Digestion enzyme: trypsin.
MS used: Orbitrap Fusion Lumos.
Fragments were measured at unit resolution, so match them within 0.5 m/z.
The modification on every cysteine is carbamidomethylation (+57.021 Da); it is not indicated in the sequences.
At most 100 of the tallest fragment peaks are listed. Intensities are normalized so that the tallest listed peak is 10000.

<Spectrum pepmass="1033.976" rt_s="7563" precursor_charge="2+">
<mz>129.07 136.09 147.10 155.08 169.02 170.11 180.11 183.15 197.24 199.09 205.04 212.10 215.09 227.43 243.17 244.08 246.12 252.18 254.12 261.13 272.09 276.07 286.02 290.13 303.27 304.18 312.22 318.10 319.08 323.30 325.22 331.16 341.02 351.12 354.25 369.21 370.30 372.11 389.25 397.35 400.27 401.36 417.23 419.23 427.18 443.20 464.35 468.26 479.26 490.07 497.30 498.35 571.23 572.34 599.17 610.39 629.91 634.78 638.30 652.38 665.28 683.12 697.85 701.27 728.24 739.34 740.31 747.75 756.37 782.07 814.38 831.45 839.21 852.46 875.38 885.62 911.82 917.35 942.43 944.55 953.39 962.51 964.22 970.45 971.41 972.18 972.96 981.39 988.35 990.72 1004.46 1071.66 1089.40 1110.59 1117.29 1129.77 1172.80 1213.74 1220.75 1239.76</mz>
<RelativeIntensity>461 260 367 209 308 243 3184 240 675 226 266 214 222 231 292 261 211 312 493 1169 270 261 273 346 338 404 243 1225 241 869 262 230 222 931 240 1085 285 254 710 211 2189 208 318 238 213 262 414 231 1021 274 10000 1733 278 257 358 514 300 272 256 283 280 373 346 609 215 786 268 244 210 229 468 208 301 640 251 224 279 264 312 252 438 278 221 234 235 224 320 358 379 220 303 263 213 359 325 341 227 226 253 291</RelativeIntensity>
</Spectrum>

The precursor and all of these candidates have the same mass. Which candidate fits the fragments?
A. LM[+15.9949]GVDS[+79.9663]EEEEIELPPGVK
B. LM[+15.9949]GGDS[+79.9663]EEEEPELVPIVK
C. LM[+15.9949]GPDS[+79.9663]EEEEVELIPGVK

A, that is, LM[+15.9949]GVDS[+79.9663]EEEEIELPPGVK. Matched b and y ion counts: 15 for A, 6 for B and 8 for C.

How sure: confident
Peak identities:
y1-H2O 129.07
y1 147.10
b2-H2O 243.17
y2 246.12
b2 261.13
a3 290.13
y3 303.27
b3 318.10
a4 389.25
y4 400.27
y4 isotope 401.36
b4 417.23
y5-H2O 479.26
y5 497.30
y5 isotope 498.35
y6 610.39
y7 739.34
y7 isotope 740.31
y8 852.46
b9-H3PO4 988.35
y10 1110.59